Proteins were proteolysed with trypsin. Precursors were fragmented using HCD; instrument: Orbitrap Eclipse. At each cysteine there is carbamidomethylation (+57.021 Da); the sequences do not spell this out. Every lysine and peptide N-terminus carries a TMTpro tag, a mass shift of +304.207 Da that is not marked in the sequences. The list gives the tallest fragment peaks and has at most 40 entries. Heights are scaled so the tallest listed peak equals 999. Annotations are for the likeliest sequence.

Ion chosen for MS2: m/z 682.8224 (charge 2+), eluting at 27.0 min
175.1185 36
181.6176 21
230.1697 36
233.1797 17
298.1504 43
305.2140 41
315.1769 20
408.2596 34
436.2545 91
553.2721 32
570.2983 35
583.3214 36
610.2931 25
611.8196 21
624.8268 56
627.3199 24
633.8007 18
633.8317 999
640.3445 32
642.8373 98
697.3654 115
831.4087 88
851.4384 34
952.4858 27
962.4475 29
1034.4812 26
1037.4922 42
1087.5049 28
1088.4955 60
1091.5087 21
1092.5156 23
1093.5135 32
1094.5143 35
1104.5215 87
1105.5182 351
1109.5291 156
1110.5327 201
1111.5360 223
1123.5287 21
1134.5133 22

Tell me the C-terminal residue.
Arginine (R)

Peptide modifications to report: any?
Yes, the following: phosphorylation on S9.

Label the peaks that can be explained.
175.1185  y1
436.2545  b1
583.3214  b2
640.3445  b3
697.3654  b4
851.4384  b6
952.4858  b7
315.1769  y3-H3PO4
570.2983  y6-H3PO4
627.3199  y7-H3PO4
831.4087  y9-H3PO4
408.2596  a1
633.8317  prec-H3PO4²⁺
305.2140  intact tag

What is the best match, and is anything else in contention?
MFGGPGTAS(ph)R (0.98)